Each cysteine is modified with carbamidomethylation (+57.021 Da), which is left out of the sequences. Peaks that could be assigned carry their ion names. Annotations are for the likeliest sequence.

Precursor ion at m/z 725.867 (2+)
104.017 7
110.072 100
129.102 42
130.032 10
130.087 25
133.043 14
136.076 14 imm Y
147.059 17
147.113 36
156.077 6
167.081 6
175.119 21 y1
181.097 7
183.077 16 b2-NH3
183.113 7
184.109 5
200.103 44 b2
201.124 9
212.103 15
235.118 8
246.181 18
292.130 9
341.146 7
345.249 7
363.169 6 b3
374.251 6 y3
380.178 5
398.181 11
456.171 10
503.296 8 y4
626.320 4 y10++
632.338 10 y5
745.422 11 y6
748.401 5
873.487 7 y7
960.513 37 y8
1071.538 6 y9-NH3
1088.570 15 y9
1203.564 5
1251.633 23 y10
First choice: AQYQSQLEEAKR
Confidence: 99%
Modified residues: none | Formula: C61H99N19O22 | Share of listed intensity explained: 37% | Cleavages seen: 9 of 11 | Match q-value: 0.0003 | Source protein: Myosin-3 (M513_03222, A0A085MX24) | Position in protein: 1321-1332

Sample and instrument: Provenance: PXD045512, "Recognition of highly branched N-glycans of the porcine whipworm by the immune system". Source species: Trichuris suis. Digested with trypsin. Data acquired on Q Exactive.